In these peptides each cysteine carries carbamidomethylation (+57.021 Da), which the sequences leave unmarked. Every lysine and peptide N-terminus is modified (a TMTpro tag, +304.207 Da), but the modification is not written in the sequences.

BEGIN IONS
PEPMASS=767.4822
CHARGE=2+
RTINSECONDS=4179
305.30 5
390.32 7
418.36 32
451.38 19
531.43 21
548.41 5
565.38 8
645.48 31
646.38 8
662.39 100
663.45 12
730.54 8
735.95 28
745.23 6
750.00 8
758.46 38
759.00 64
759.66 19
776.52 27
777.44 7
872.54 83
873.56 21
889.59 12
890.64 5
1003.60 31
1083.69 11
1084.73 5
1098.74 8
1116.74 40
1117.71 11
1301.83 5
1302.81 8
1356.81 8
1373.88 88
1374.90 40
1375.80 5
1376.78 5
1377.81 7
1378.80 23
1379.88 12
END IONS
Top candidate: LLNINPNK
Probability correct: 0.99
PTMs: only the fixed ones | Calculated mass: 1532.9536 Da | Explained intensity: 58% | Backbone bonds with an ion: 7 of 7 | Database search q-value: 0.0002 | From protein: Lysosome-associated membrane glycoprotein 1 (LAMP1, P11279) | Order not fixed by the main ion series: none
Interpreted peaks: 451.38: y1 | 565.38: y2 | 662.39: y3 | 776.52: y4 | 889.59: y5 | 1003.60: y6 | 1116.74: y7 | 418.36: b1 | 531.43: b2 | 645.48: b3 | 872.54: b5 | 1083.69: b7 | 548.41: y2-NH3 | 1098.74: y7-H2O | 390.32: a1 | 730.54: a4 | 646.38: b3 M+1 | 663.45: y3 M+1 | 777.44: y4 M+1 | 873.56: b5 M+1 | 890.64: y5 M+1 | 1084.73: b7 M+1 | 1117.71: y7 M+1

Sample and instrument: The sample was obtained from Homo sapiens. OOPS (AGPC phase partition) interfaces and inputs solubilised in RapiGest, reduced, alkylated, trypsin digested, TMTpro labelled, high-pH reverse-phase fractionated; nano-LC C18 on Orbitrap Eclipse, DDA with TMT MS2/MS3. Conditions of this sample: material: cultured cells; mixed conditions: mesothelioma patient-derived cell lines 7T, 8T, 13T and healthy primary control cells. Cleaved with trypsin. MS2 fragmentation method: CID. Fragment masses are of low resolution, good to about 0.5 m/z.